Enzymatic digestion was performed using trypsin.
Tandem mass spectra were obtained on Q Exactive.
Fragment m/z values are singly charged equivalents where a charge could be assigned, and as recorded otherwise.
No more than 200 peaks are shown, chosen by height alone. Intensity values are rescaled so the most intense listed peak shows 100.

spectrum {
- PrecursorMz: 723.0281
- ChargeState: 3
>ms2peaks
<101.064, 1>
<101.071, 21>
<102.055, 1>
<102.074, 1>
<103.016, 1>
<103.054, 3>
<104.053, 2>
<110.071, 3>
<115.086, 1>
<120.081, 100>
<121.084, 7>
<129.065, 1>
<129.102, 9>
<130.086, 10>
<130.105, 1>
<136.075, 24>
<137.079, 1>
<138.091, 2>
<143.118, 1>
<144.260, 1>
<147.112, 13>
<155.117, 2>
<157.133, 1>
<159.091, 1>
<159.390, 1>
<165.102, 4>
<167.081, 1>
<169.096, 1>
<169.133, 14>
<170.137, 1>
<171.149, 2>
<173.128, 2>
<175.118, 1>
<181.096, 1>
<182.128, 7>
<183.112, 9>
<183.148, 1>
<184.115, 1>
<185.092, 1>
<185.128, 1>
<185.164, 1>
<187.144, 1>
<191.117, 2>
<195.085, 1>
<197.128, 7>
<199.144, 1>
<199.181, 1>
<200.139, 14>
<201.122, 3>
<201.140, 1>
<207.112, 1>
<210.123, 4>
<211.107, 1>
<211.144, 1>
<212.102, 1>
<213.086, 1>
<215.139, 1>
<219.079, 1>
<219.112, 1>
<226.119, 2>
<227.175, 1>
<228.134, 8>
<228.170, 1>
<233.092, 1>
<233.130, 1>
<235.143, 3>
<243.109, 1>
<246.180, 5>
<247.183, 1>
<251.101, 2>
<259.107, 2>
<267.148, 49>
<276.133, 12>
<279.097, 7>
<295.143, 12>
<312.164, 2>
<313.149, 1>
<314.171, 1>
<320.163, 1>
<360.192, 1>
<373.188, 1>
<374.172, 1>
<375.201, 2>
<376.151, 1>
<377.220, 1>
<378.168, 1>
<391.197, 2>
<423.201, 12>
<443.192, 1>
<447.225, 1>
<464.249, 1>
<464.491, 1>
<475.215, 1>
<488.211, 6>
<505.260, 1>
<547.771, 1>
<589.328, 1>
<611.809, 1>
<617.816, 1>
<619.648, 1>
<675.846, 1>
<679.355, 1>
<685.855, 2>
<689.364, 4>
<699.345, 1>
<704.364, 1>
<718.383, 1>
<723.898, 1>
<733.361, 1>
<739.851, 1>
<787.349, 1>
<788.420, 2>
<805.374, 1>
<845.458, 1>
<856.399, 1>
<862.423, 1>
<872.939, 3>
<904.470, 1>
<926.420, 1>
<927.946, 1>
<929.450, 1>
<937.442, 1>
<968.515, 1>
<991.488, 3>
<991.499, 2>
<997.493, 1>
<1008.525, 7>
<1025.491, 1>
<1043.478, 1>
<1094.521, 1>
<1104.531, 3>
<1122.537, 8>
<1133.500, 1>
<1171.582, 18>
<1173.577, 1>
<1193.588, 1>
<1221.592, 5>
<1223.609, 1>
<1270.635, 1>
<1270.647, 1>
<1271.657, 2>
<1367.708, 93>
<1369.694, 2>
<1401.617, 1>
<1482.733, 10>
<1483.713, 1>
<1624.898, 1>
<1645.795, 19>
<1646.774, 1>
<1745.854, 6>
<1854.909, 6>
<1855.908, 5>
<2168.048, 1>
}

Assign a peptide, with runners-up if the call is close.
FFQVYDPVYYRPQSMVK
P(correct): 99%
Competing matches: nothing close

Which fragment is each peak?
101.071: imm Q; 102.074: imm Q M+1; 104.053: imm M; 120.081: imm F; 121.084: imm F M+1; 129.102: y1-H2O; 130.086: y1-NH3; 130.105: y1-H2O M+1; 136.075: imm Y; 137.079: imm Y M+1; 147.112: y1; 169.133: internal-PV-CO; 170.137: internal-PV-CO M+1; 185.092: internal-DP-CO; 197.128: internal-PV; 200.139: internal-QV-CO; 201.140: internal-QV-CO M+1; 213.086: internal-DP; 219.079: internal-SM; 226.119: internal-PQ; 228.134: internal-QV; 228.170: y2-H2O; 246.180: y2; 247.183: y2 M+1; 251.101: internal-YD-CO; 267.148: a2; 276.133: internal-FQ; 279.097: internal-YD; 295.143: b2; 313.149: internal-PQS; 360.192: y3-NH3; 375.201: internal-FQV; 376.151: internal-YDP; 377.220: y3; 391.197: internal-QVY; 423.201: b3; 447.225: y4-NH3; 464.249: y4; 475.215: internal-VYDP; 675.846: y11-NH3^2+; 679.355: internal-PVYYR; 689.364: y6; 733.361: y12-NH3^2+; 739.851: b11^2+; 845.458: y7; 872.939: y14^2+; 991.499: y8-NH3; 1008.525: y8; 1171.582: y9; 1270.647: y10; 1271.657: y10 M+1; 1367.708: y11; 1482.733: y12; 1645.795: y13; 1854.909: y15-H2O; 1855.908: y15-H2O M+1